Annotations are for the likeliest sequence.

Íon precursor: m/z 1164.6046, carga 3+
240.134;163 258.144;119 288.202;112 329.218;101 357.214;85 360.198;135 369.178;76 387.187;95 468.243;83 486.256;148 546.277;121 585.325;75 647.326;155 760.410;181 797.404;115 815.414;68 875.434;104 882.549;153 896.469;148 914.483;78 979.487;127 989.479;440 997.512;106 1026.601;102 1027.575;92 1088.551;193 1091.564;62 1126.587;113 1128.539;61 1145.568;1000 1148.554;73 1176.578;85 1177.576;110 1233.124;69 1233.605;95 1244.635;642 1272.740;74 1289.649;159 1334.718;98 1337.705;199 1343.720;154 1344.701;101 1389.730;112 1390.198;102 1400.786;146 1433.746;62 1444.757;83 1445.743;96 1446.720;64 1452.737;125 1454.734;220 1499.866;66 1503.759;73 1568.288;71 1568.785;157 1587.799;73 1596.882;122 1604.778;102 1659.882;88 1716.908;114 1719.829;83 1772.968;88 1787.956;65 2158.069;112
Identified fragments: 240.13 [b3-H2O]; 258.14 [b3]; 329.22 [a4]; 357.21 [b4]; 360.20 [y3]; 387.19 [internal-SAVE]; 468.24 [b5-H2O]; 486.26 [b5]; 546.28 [y4]; 585.33 [b6]; 647.33 [y5]; 760.41 [y6]; 797.40 [b8-H2O]; 815.41 [b8]; 875.43 [y7]; 896.47 [b9-H2O]; 914.48 [b9]; 989.48 [y8]; 1027.58 [b10]; 1088.55 [y9]; 1128.54 [y10-NH3]; 1145.57 [y10]; 1176.58 [y21++]; 1233.12 [y22++]; 1244.64 [y11]; 1289.65 [y23++]; 1334.72 [b13]; 1343.72 [y12]; 1389.73 [y25++]; 1444.76 [y13]; 1445.74 [y26-NH3++]; 1503.76 [y27++]; 1568.29 [y28++]; 1568.79 [y28++ iso1]; 1604.78 [y14]; 1659.88 [b16]; 1719.83 [y15]; 1772.97 [b17]; 2158.07 [y19]
Peptide matches:
1) VSAVEVETVILGHPDIIDC(+57.02)TVVGVNDLTWGQR: 99%
Elemental formula: C153H247N41O50S | Precursor mass error: +4.4 ppm | Source protein: Uncharacterized protein (100123908, A0A7M7QZR4) | Location: 512-543 | Organism: Nasonia vitripennis | Residues whose order the peaks leave open: V1-A3, G12-H13, P14-I16, G30-R32

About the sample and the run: Species of origin: Nasonia vitripennis. Digestion: trypsin. Analysis was carried out on Q Exactive HF.